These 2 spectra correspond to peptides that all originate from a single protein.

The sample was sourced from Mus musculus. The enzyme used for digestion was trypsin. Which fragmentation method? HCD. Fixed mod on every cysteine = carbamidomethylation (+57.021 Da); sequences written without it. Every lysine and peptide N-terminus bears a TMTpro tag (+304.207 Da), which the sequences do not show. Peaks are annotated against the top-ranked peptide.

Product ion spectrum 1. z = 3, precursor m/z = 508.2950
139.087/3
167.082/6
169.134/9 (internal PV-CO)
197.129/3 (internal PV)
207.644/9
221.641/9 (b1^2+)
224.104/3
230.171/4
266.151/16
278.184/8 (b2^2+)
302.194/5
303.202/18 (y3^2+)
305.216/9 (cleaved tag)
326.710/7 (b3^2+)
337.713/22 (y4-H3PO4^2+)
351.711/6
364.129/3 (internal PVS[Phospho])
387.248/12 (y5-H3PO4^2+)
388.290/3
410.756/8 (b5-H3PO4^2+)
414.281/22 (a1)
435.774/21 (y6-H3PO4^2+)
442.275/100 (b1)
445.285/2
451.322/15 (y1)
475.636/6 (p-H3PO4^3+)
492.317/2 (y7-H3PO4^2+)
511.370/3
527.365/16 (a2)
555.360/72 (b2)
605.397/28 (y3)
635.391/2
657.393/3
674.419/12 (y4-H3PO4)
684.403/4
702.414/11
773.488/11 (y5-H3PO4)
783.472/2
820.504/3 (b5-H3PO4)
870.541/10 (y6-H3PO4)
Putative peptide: HLPVS[Phospho]PGK
Assignment confidence: 0.99

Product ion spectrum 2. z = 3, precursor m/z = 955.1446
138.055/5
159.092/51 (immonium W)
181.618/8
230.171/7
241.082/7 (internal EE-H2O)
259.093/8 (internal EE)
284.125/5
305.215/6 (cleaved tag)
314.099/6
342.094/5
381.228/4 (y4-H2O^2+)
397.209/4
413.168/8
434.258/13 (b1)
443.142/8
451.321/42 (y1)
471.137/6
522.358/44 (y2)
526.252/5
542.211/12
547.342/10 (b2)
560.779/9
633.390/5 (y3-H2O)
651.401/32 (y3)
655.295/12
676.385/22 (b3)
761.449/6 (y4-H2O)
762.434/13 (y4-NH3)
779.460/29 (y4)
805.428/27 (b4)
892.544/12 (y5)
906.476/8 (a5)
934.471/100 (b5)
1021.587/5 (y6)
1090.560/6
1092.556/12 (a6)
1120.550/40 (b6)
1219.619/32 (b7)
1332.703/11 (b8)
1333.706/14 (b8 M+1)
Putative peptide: ELEEEWVIVS[Phospho]DEEIQEAK
Assignment confidence: 0.99

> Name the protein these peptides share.
Ankyrin-2 (Ank2, Q8C8R3).